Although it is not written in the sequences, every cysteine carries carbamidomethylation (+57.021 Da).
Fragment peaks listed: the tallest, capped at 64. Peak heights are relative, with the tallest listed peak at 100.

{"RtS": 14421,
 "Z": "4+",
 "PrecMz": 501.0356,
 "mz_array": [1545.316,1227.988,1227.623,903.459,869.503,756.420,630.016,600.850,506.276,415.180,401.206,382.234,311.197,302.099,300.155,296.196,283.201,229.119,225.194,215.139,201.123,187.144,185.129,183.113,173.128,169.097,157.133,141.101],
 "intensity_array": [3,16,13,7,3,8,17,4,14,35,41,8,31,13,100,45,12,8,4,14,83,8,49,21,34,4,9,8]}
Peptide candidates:
1. IDLTTKEFALLHLLMSR [0.90]
Monoisotopic mass: 2000.1129 Da
Explained intensity: 22%
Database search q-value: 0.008
Protein: Two component heavy metal response regulator (czcR-I, Q88RV0)
Location: 148-164
Order not shown by the fragments: L3-E7, F8-L10, H12-L13, L14-R17
Annotated peaks: a2 201.123, y16³⁺ 630.016, y4 506.276, b2 229.119, y6 756.420, y10²⁺ 600.850, y7 869.503

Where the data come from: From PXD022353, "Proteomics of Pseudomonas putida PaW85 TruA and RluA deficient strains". The sample material stems from Pseudomonas putida KT2440. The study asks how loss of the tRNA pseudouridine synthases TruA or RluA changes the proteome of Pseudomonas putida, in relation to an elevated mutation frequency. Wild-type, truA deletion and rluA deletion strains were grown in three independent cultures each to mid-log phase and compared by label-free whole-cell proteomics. Sample conditions: strain: PaW85 (KT2440 isogenic); material: whole cells; genotype: wild type; medium: M9 glucose + casamino acids; time: mid-log phase. The proteins were cleaved with trypsin. Instrument = LTQ Orbitrap XL.